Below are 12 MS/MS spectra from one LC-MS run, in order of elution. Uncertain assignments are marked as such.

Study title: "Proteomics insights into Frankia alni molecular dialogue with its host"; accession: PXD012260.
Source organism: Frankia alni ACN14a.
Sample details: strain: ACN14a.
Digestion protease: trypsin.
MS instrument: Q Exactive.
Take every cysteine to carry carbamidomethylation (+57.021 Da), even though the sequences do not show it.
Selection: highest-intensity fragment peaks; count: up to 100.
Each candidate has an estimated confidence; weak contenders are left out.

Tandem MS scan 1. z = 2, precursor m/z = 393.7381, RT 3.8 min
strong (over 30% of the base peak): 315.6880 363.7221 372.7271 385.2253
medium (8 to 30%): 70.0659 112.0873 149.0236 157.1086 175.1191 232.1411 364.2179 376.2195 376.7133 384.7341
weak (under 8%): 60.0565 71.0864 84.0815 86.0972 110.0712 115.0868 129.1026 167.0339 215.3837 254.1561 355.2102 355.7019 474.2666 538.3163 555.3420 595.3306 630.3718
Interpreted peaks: no ion series assigned
Suggested sequence: unassigned

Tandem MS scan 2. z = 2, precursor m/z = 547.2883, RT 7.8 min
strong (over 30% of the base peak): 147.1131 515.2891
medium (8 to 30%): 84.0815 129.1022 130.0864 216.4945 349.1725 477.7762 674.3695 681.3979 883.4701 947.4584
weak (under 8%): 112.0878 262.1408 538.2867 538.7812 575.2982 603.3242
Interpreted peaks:
y1 +K 147.1131
y2 +D 262.1408
y3 +S 349.1725
b5 575.2982
b6 +V 674.3695
b9 +ASD 947.4584
y1-H2O 129.1022
y1-NH3 130.0864
b9-CH4SO 883.4701
precursor-CH4SO^2 515.2891
precursor-H2O^2 538.2867
imm(K-NH3) 84.0815
imm(R-NH3) 112.0878
Suggested sequence: RTM[+15.9949]AVVASDK
Est. probability: 95%

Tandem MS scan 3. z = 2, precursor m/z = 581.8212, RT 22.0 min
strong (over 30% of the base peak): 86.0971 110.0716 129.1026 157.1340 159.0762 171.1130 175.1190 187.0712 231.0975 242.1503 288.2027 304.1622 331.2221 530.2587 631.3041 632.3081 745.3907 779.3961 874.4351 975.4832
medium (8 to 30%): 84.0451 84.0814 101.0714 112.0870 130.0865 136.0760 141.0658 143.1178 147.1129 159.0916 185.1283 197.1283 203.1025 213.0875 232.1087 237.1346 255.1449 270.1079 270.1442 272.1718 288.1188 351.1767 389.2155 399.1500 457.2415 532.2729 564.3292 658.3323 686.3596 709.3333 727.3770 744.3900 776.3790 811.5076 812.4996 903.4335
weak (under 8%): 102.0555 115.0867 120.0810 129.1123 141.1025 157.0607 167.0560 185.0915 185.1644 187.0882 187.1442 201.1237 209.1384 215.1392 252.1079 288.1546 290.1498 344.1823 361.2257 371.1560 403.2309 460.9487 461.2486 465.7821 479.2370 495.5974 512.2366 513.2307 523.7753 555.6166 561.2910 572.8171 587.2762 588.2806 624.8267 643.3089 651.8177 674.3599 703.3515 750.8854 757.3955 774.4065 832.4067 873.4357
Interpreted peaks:
y1 +R 175.1190
y2 +R 331.2221
y7 774.4065
y8^2 +F 461.2486
b2 +VA 171.1130
b3 +A 242.1503
b4 +F 389.2155
b9 832.4067
y4-NH3 530.2587
y6-NH3 658.3323
y7-NH3 757.3955
y9-NH3 975.4832
y10-NH3^2 523.7753
a2 143.1178
a4 361.2257
precursor-H2O^2 572.8171
int AAF 290.1498
imm(R-NH3) 112.0870
imm(F) 120.0810
imm(R) 129.1123
Suggested sequence: VAAFVGATDRR
Est. probability: 40%
Likely interfering peptide: GETELTPEER, 2+, precursor 580.78. Ions: b2 187.0712, b3 288.1188, y2 304.1622, y5 631.3041, y6 744.3900, y7 873.4357

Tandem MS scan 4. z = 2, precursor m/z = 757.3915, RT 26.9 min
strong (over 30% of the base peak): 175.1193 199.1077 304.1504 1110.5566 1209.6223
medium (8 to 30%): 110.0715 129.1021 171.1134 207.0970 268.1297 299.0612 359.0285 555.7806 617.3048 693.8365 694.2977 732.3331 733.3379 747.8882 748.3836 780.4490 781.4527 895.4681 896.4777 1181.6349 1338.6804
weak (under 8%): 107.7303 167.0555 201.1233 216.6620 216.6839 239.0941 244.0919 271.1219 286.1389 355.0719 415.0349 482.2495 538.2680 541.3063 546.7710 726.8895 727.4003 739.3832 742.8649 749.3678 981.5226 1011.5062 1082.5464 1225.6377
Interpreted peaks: no ion series assigned
Suggested sequence: unidentified

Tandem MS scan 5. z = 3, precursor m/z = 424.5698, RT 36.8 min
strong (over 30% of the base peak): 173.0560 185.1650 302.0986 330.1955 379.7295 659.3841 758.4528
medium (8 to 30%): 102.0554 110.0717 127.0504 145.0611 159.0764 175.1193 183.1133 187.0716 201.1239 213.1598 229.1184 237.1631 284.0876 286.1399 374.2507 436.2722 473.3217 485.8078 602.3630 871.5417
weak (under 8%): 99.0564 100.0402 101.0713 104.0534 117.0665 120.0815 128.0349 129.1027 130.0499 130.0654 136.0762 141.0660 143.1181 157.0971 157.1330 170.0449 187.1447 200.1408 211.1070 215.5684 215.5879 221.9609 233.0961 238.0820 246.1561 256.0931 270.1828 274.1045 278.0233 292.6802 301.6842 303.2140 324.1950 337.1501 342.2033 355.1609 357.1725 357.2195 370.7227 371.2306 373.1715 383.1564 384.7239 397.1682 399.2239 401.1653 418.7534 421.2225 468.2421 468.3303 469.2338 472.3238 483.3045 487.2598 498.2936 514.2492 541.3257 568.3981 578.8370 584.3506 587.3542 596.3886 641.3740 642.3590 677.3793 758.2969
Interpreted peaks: no ion series assigned
Suggested sequence: no reliable match

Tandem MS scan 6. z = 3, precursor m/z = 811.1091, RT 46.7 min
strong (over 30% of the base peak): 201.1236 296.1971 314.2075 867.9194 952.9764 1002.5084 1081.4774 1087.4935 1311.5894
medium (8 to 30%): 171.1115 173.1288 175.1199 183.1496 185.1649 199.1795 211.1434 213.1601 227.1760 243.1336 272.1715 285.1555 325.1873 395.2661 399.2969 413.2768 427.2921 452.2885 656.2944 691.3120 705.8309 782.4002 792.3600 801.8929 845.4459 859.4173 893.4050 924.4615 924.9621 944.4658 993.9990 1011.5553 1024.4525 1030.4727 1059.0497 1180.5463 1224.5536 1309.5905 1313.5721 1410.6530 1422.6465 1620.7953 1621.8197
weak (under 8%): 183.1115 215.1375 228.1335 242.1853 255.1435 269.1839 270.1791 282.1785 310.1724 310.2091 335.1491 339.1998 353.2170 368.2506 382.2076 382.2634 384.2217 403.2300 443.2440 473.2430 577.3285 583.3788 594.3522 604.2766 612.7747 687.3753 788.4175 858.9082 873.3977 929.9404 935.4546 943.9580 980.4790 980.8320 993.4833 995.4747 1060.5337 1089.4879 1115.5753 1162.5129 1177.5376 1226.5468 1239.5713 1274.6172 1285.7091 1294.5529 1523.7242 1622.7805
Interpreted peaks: no ion series assigned
Suggested sequence: no reliable match

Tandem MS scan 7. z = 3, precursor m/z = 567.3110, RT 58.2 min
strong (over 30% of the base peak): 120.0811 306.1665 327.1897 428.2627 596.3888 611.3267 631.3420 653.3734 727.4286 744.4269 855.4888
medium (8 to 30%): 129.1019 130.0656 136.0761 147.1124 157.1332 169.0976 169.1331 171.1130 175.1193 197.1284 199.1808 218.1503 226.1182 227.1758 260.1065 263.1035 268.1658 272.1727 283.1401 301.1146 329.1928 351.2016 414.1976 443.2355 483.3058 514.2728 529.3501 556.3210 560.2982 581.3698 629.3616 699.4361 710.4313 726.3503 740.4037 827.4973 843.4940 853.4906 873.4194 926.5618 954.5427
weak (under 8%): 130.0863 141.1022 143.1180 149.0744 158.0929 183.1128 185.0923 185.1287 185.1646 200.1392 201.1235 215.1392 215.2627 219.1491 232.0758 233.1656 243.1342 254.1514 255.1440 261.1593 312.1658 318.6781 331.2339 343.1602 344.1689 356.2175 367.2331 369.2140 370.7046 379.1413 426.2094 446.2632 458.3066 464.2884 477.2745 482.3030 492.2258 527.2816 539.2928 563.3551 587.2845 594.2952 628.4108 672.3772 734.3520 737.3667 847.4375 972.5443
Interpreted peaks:
y1 +R 175.1193
y2 +P 272.1727
y4 +GV 428.2627
y5 +Q 556.3210
y6 +P 653.3734
y6^2 327.1897
y7 +S 740.4037
y7^2 370.7046
y8 +L 853.4906
b2 +LL 227.1758
b3 +E 356.2175
b7 847.4375
y1-NH3 158.0929
y2-NH3 255.1440
y5-NH3 539.2928
y6-NH3^2 318.6781
b5-H2O 611.3267
a2 199.1808
int GVP 254.1514
int PQG 283.1401
int CAF 379.1413
int LCAF 492.2258
imm(F) 120.0811
Suggested sequence: LLELCAFLSPQGVPR
Est. probability: 95%
Likely interfering peptide: RGLVGLMQVLANDLAK, 3+, precursor 566.66. Ions: y1 147.1124, y2 218.1503, y3 331.2339, y4 446.2632, b5 483.3058, b6 596.3888, y6 631.3420, b7 727.4286, y7 744.4269, y8 843.4940, b8 855.4888

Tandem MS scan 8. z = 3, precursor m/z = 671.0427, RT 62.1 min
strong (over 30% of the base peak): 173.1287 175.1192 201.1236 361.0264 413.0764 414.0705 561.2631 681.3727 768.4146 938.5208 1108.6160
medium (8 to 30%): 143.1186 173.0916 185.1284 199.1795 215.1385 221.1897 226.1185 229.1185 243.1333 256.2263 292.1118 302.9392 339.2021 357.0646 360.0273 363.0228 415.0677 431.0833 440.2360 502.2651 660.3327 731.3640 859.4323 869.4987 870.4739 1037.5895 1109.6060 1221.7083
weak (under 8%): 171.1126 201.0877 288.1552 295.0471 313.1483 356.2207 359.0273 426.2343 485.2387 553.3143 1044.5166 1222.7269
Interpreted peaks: no ion series assigned
Suggested sequence: unknown
Part of the spectrum fits: TVSPQLYIAVGISGAIQHR, 3+, precursor 670.71. Ions: y1 175.1192, b2 201.1236, b3 288.1552, y3 440.2360, y7 768.4146, y9 938.5208, y10 1037.5895, y11 1108.6160, y12 1221.7083

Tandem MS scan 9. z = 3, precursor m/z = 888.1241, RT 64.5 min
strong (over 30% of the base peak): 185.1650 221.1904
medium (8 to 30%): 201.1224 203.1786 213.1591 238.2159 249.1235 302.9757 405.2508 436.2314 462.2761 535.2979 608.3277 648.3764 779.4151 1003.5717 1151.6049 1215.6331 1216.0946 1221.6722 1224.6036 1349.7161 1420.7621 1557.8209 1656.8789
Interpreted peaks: no ion series assigned
Suggested sequence: no reliable match
Part of the spectrum fits: LVDDGDFLEVHAQFAQNLIVGFGR, 3+, precursor 887.46. Ions: b2 213.1591, y4 436.2314, y5 535.2979, y9 1003.5717, y11 1221.6722, y13 1420.7621, y14 1557.8209

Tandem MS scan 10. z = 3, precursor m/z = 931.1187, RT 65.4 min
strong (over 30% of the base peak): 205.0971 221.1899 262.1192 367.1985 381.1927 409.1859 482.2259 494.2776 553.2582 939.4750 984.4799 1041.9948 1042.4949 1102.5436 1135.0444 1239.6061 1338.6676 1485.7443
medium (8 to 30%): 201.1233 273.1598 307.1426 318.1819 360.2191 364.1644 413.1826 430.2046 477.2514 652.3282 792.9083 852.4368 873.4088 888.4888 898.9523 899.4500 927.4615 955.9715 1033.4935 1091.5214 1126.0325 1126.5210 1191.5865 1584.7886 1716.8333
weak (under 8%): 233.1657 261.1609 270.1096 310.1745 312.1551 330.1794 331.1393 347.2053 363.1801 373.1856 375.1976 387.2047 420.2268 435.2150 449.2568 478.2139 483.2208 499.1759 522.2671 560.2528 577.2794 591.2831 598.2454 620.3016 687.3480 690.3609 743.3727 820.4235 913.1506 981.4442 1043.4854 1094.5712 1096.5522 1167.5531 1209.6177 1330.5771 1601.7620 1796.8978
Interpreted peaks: no ion series assigned
Suggested sequence: no reliable match
Part of the spectrum fits: GFGFISVDGGGPDVFVHYSSIVADGYK, 3+, precursor 930.78. Ions: b2 205.0971, b3 262.1192, y2 310.1745, y3 367.1985, b4 409.1859, y4 482.2259, b5 522.2671, y5 553.2582, y6 652.3282, y9 939.4750, b12 1091.5214, y10 1102.5436, y11 1239.6061, y12 1338.6676, y13 1485.7443

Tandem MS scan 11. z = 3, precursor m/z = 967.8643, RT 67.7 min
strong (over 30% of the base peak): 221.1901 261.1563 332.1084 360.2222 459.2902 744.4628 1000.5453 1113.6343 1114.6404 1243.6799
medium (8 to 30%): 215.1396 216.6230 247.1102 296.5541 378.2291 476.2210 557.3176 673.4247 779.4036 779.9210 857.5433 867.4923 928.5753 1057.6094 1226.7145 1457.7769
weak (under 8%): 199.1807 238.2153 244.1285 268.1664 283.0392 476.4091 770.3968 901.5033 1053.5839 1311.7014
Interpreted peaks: no ion series assigned
Suggested sequence: no confident match
Part of the spectrum fits: VM[+15.9949]QTSKPLVIISEDVEGEALATLVVNK, 3+, precursor 967.20. Ions: b2 247.1102, y2 261.1563, y3 360.2222, y4 459.2902, b4 476.2210, y6 673.4247, y7 744.4628, y8 857.5433, b9 1000.5453, b10 1113.6343, y11 1114.6404, b11 1226.7145, y14 1457.7769

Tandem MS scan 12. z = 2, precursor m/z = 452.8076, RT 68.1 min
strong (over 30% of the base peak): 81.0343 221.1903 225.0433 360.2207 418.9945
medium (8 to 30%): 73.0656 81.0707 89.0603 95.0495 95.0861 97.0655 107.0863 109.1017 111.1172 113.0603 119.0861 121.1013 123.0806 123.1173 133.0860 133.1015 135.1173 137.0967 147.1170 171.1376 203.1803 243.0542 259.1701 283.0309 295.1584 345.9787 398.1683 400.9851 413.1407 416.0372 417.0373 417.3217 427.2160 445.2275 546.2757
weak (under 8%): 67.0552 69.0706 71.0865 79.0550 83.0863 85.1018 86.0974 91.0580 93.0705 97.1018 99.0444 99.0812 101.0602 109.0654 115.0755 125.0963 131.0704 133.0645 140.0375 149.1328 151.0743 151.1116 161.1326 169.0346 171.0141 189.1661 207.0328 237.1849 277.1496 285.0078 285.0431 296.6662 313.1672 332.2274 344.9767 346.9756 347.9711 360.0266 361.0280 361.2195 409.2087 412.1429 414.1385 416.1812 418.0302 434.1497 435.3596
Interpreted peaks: no ion series assigned
Suggested sequence: no reliable match